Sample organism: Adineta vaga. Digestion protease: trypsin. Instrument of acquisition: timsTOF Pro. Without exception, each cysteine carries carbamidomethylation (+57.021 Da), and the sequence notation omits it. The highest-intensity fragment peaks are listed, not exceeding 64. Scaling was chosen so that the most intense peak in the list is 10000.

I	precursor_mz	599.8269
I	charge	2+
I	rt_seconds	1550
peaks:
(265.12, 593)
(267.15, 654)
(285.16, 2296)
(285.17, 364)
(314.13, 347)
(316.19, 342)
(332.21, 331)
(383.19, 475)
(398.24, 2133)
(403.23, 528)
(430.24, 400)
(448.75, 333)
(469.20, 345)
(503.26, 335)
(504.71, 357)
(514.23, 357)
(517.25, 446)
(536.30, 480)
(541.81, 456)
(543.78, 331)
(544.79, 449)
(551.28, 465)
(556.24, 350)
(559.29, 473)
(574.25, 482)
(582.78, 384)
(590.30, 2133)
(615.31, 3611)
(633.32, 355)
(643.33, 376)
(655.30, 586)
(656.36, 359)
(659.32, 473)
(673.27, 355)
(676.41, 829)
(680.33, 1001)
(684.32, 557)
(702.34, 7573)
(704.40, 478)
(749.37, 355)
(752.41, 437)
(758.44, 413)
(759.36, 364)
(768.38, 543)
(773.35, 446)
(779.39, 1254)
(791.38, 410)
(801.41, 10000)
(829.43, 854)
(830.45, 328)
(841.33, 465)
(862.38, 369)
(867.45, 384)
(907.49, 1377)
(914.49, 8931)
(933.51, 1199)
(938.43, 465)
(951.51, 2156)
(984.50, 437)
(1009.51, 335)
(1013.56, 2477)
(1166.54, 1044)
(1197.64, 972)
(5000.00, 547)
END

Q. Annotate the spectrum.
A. y5+ = 403.23 | y7+ +PD = 615.31 | y8+ +S = 702.34 | y9+ +V = 801.41 | y10+ +I = 914.49 | y11+ +V = 1013.56 | b3+ +NAV = 285.16 | b4+ +I = 398.24 | b9+ = 867.45 | y8-H2O+ = 684.32 | y10-H2O++ = 448.75 | b3-H2O+ = 267.15 | b8-NH3+ = 779.39 | PDAGGA internal = 469.20

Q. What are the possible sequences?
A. NAVIVSPDAGGAK
Confidence: high
Next best: none